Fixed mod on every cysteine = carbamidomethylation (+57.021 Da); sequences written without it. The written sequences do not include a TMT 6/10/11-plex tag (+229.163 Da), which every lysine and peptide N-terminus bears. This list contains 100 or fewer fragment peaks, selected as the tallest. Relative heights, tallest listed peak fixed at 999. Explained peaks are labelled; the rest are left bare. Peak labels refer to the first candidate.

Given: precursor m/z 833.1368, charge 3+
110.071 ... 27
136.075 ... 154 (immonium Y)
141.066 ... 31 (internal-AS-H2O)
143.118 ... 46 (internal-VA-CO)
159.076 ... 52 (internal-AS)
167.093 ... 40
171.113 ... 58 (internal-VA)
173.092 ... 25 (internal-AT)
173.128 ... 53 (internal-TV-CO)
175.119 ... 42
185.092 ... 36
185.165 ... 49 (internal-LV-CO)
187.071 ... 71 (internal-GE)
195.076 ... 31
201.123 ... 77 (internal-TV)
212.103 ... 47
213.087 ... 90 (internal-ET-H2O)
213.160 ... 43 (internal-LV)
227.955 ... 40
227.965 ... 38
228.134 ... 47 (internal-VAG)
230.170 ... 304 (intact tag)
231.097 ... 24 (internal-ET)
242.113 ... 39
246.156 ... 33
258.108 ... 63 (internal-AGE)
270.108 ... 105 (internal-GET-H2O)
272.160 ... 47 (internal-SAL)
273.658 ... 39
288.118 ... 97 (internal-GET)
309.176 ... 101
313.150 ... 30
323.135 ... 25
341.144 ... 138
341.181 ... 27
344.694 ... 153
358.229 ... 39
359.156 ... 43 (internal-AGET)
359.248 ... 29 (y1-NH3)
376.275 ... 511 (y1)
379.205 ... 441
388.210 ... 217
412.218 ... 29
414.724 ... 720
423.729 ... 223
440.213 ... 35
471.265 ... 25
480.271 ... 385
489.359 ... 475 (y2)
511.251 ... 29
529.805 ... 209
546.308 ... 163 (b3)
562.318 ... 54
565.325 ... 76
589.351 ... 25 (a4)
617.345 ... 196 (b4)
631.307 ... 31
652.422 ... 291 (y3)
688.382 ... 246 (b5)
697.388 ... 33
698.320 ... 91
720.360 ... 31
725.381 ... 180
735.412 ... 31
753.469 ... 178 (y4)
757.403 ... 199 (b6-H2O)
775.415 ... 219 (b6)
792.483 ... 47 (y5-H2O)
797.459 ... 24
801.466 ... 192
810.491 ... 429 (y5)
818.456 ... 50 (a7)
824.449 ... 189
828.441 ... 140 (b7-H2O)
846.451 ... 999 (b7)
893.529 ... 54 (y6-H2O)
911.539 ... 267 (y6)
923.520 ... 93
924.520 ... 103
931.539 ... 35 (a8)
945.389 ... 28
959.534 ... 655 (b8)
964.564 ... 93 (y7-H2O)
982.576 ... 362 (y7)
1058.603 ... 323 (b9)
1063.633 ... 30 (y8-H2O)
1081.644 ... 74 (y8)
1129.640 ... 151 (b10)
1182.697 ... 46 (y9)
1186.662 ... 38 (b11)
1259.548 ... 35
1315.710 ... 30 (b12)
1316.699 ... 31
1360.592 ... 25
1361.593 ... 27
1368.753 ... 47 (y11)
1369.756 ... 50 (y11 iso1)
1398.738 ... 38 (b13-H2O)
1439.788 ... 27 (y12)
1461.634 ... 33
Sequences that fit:
  STQAASALVAGETVATGTYLK (99%)
Mods: only the fixed ones; Elemental formula: C104[13C]8H187N25[15N]2O36; Calculated mass: 2496.3841 Da; Matched intensity: 64%; Bonds covered: 18 of 20; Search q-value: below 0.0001; Organism: Drosophila melanogaster; Observed mass: 2496.389 Da

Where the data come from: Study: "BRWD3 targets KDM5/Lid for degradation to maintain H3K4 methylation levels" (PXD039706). Source species: Drosophila melanogaster. Experimental condition: material: embryos; time: 18-24 h after egg laying; extract: anti-HA immunoprecipitation; mixed conditions: BRWD3-HA IP and Oregon-R control IP, 3 replicates each. The protein sample was treated with trypsin for digestion. Instrument used: Orbitrap Fusion. Fragmentation used: HCD.